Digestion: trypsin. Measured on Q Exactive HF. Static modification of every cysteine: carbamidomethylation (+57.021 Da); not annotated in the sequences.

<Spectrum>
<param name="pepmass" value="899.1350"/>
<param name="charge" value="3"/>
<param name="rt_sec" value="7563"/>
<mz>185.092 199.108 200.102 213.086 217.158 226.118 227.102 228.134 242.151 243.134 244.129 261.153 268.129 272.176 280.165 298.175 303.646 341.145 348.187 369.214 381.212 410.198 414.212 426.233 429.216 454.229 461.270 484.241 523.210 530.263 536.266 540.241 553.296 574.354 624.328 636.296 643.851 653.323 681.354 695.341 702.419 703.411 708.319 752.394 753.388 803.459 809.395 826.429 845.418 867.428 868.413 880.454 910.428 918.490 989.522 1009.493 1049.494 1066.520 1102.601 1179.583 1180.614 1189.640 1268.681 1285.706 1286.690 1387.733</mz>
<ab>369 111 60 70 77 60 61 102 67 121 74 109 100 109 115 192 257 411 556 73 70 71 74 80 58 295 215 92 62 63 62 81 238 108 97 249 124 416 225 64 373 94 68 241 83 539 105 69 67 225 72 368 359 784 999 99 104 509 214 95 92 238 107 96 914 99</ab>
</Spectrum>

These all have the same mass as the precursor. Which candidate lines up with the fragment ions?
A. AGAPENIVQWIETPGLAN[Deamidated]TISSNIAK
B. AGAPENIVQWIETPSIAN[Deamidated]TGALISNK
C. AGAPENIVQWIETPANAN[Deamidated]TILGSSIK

Choice B (AGAPENIVQWIETPSIAN[Deamidated]TGALISNK). Matches among the b and y ions: 10 for A, 19 for B and 10 for C.

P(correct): 99%
Annotation:
m/z 185.092: internal PS
m/z 199.108: internal TP
m/z 200.102: b3
m/z 226.118: internal GAP
m/z 227.102: internal PE
m/z 228.134: internal NI
m/z 242.151: internal GAL
m/z 243.134: internal IE
m/z 244.129: y2-NH3
m/z 261.153: y2
m/z 280.165: internal PSI-H2O
m/z 298.175: internal PSI
m/z 341.145: internal PEN
m/z 348.187: y3
m/z 369.214: internal PSIA
m/z 414.212: internal VQW
m/z 454.229: internal PENI
m/z 461.270: y4
m/z 484.241: internal PSIAN[Deamidated]
m/z 523.210: b6-NH3
m/z 540.241: b6
m/z 553.296: internal PENIV
m/z 574.354: y5
m/z 636.296: b7-NH3
m/z 643.851: y13++
m/z 653.323: b7
m/z 681.354: internal PENIVQ
m/z 702.419: y7
m/z 752.394: b8
m/z 803.459: y8
m/z 880.454: b9
m/z 918.490: y9
m/z 989.522: y10
m/z 1049.494: b10-NH3
m/z 1066.520: b10
m/z 1102.601: y11
m/z 1189.640: y12
m/z 1268.681: y13-H2O
m/z 1286.690: y13
m/z 1387.733: y14